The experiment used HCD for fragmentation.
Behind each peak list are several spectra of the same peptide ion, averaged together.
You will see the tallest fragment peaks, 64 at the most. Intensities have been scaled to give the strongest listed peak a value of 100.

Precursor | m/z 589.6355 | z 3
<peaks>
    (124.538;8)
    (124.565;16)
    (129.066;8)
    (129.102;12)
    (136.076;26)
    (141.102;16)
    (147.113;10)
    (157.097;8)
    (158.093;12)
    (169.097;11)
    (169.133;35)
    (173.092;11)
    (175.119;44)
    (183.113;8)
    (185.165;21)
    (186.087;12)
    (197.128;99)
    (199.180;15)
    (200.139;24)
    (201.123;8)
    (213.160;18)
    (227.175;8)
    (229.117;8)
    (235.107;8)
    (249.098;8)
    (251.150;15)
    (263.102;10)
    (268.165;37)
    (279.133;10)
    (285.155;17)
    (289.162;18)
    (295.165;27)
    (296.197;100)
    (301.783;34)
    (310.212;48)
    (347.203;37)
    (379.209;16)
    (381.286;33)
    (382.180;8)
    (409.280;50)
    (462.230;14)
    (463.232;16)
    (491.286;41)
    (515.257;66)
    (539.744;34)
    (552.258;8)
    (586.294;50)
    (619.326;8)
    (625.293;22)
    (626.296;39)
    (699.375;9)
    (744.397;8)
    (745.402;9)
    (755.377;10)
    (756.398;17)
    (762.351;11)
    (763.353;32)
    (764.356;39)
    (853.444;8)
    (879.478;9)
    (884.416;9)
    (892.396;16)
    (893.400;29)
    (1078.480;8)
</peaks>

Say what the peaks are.
y1 +R = 175.119; y2 +N = 289.162; y4 +PE = 515.257; y5 +A = 586.294; y6 +I = 699.375; y7 +G = 756.398; y8 +P = 853.444; b2 +AT = 173.092; y1-NH3 = 158.093; b3-H2O = 268.165

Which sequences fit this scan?
ATLIVEDDGPGIAPENR (confidence 99%)

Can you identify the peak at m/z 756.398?
The peak at m/z 756.398 is assigned to y7, which represents the last 7 residues (GIAPENR), charge 1+.

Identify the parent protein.
Sensor protein RstB (rstB, P18392), residues 350 to 366.

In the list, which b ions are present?
b2.